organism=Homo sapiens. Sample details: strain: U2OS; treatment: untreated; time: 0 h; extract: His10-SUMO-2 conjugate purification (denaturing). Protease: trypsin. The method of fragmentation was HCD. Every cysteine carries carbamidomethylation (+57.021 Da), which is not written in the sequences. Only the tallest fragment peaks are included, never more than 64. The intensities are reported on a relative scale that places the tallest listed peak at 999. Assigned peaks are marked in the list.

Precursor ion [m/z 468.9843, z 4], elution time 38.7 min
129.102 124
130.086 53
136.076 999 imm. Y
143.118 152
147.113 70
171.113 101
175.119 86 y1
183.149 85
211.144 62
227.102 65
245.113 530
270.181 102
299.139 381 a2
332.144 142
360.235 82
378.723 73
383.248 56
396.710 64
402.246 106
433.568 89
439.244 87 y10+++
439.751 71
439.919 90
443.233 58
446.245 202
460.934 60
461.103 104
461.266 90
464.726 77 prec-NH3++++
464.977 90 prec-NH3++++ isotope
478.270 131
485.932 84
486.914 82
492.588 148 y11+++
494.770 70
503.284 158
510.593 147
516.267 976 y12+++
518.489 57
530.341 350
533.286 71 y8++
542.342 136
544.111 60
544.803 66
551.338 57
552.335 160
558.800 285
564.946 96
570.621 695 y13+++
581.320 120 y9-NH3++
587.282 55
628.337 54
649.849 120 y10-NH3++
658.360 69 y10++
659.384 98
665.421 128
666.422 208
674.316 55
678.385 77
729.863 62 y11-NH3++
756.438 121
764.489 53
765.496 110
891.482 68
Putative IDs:
#1 YYACHLCGRRFTLR, probability 0.90
Modified residues: only the fixed ones
Precursor mass error: +2.4 ppm
Explained intensity: 42%
Protein match: Zinc finger and BTB domain-containing protein 2 (ZBTB2, Q8N680)
Residues: 253-266
Taxon: Homo sapiens
Precursor neutral mass: 1871.908 Da
Order taken from the database: H5-L6, C7-L13